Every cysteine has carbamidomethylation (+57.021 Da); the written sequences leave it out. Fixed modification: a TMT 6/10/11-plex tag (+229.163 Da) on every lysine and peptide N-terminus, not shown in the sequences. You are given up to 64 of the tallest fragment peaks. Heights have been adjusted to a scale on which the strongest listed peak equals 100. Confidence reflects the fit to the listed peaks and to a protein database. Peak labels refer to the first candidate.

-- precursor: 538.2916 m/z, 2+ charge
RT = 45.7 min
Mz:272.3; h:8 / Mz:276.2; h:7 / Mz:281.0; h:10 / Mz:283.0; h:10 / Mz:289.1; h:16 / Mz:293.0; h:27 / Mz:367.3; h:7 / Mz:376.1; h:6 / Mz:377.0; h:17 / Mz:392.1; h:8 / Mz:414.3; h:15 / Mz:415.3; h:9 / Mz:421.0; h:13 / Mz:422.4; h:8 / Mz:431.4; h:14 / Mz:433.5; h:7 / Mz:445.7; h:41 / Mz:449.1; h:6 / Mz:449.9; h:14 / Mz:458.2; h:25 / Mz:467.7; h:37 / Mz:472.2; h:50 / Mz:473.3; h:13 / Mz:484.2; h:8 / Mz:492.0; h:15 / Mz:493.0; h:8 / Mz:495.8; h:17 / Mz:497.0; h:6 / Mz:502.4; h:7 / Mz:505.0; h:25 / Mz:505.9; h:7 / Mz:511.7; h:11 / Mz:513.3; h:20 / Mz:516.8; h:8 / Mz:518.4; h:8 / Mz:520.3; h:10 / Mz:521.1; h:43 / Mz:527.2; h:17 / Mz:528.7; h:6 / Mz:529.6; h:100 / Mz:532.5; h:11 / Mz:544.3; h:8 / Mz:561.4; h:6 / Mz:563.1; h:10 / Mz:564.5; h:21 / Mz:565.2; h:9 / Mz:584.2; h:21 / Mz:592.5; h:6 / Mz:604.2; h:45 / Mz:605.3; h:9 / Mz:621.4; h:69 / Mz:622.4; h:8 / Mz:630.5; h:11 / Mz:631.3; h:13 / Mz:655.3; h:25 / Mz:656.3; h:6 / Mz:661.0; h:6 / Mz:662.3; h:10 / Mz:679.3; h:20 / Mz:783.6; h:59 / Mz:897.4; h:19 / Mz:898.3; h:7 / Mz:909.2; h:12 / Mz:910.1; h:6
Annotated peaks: 293.0 = y2, 421.0 = y3, 492.0 = y4, 563.1 = y5, 662.3 = y6, 414.3 = b2, 513.3 = b3, 584.2 = b4, 655.3 = b5, 783.6 = b6, 897.4 = b7, 529.6 = prec-18^2+, 656.3 = b5 isotope, 898.3 = b7 isotope
ID: IAVAAQNC
Conf.: 0.99
Modified residues: only the fixed ones
Precursor error: -0.8 ppm
Matched intensity: 32%
Cleavages seen: 6 of 7
Specificity: one end was not made by the enzyme

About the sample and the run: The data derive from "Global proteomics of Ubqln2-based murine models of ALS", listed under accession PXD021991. The study covers Homo sapiens and Mus musculus. Conditions of this sample: material: hippocampus; tmt channels: Ubqln2 knockout and wild type littermates mixed; method: TMT10-plex SPS-MS3, Orbitrap Fusion; fraction: 6. The digestion used trypsin. Dissociation method: CID. Low-resolution MS/MS; allow 0.5 m/z on fragment masses.